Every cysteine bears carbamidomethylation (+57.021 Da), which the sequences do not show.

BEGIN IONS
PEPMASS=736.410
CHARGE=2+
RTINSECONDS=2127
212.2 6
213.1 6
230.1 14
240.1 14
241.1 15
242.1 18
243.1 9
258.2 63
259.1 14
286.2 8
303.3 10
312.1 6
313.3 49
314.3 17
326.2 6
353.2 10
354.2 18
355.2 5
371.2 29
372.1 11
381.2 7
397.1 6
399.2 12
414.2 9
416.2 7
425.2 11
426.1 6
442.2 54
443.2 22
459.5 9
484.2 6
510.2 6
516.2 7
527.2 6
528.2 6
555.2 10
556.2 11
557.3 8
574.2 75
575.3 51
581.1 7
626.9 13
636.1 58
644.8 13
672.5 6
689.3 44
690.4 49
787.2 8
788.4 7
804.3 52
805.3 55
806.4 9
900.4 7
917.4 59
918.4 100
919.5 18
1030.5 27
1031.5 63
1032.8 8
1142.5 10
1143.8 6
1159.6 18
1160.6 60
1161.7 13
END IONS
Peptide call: ALQEIIDDGTLKR (99%)
Elemental formula: C63H110N18O22
Calculated mass: 1470.8042 Da
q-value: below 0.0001
From protein: L-cystine-binding protein TcyK (tcyK, O34852)
Order not shown by the fragments: A1-Q3, G9-T10, K12-R13
Ions assigned: {"286.2": "y2-NH3", "303.3": "y2", "313.3": "b3", "399.2": "y3-NH3", "414.2": "a4", "416.2": "y3", "425.2": "b4-NH3", "442.2": "b4", "443.2": "b4 iso1", "459.5": "y8²⁺", "527.2": "a5", "555.2": "b5", "574.2": "y5", "689.3": "y6", "787.2": "y7-NH3", "804.3": "y7", "900.4": "y8-NH3", "917.4": "y8", "1030.5": "y9", "1142.5": "y10-NH3", "1159.6": "y10"}

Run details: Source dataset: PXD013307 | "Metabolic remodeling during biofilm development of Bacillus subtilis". The biological material was derived from Bacillus subtilis subsp. subtilis NCIB 3610 = ATCC 6051 = DSM 10. Sample details: strain: NCIB 3610; material: pellicle biofilm cells; time: 28 h. enzyme=trypsin. Fragmentation mode: HCD. Fragment m/z values are accurate only to about 0.5.